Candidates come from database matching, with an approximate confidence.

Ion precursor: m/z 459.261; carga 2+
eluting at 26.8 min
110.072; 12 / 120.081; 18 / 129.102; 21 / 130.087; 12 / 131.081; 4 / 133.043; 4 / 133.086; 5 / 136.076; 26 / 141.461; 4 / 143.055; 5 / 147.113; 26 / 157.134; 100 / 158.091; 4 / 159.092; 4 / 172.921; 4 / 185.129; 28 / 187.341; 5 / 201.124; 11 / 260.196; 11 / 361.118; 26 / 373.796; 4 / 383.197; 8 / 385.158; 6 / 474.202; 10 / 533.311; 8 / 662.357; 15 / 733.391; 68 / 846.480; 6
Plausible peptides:
1) ALAEC(cam)LLK, high
Modifications: carbamidomethylation on C5
Calculated monoisotopic mass: 916.5052 Da
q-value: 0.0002
Measured neutral mass: 916.507 Da
Order not fixed by the main ion series: C5-L6
Assignments: 147.11 y(1) | 260.20 y(2) | 533.31 y(4) | 662.36 y(5) | 733.39 y(6) | 846.48 y(7) | 185.13 b(2) | 129.10 y(1)-H2O | 130.09 y(1)-NH3 | 157.13 a(2) | 361.12 AEC(cam) internal | 474.20 LAEC(cam) internal | 133.04 Imm-C(cam)

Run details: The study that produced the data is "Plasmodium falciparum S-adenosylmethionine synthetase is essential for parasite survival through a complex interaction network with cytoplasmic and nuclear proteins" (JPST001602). Sample details: organism: Plasmodium falciparum; strain: NF54; extract: streptavidin pull-down of biotinylated proteins; method: nanoLC-MS/MS Orbitrap Exploris 480 DDA positive mode. Proteins were cut into peptides with trypsin. Fragmentation was carried out by HCD.